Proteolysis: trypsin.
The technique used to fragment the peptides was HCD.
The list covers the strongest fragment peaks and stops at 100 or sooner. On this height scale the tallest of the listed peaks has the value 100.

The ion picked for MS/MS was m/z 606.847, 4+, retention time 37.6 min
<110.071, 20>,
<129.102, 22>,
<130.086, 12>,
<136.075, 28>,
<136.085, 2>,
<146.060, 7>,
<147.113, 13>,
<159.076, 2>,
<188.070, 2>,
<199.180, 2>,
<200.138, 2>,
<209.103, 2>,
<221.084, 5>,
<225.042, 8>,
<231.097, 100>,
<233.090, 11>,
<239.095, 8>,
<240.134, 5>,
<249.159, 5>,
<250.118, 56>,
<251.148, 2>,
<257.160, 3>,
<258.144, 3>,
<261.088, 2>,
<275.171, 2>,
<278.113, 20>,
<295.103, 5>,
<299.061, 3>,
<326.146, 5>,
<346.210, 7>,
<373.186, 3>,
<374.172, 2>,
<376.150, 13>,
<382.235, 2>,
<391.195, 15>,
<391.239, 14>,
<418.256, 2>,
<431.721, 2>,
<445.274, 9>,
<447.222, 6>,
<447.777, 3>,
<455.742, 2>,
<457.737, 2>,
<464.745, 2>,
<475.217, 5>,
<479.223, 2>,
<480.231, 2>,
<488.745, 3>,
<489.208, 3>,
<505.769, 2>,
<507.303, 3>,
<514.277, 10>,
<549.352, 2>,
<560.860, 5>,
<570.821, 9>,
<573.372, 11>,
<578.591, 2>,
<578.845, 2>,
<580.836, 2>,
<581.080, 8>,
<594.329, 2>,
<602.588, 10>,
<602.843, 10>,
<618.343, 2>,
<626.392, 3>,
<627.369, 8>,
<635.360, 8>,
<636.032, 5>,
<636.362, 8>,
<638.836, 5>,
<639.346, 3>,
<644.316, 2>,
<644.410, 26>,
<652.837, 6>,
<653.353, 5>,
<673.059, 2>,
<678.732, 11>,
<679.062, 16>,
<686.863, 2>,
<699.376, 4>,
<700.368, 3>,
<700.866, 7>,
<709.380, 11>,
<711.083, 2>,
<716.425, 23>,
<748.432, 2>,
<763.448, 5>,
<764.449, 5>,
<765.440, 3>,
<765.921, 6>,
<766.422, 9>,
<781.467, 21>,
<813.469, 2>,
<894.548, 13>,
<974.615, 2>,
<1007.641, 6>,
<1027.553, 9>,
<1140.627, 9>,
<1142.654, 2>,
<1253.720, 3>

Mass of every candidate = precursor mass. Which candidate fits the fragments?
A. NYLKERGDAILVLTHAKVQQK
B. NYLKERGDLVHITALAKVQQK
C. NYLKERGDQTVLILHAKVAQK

Candidate C: NYLKERGDQTVLILHAKVAQK.

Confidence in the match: 99%
What each peak is:
147.113 y1
275.171 y2
346.210 y3
445.274 y4
573.372 y5
644.410 y6
781.467 y7
391.239 y7^2
894.548 y8
447.777 y8^2
1007.641 y9
560.860 y10^2
636.032 y17^3
678.732 y18^3
716.425 y19^3
278.113 b2
391.195 b3
488.745 b8^2
652.837 b11^2
709.380 b12^2
765.921 b13^2
594.329 b15^3
129.102 y1-H2O
130.086 y1-NH3
257.160 y2-H2O
258.144 y2-NH3
764.449 y7-NH3
261.088 b2-NH3
373.186 b3-H2O
374.172 b3-NH3
251.148 b4-H2O^2
480.231 b8-NH3^2
644.316 b11-NH3^2
700.368 b12-H2O^2
700.866 b12-NH3^2
813.469 b14-H2O^2
250.118 a2
602.588 precursor-NH3^4
200.138 internal AK
209.103 internal HA
110.071 Imm-H
136.075 Imm-Y
602.843 precursor-NH3^4 iso1
636.362 y17^3 iso1
679.062 y18^3 iso1
766.422 b13^2 iso1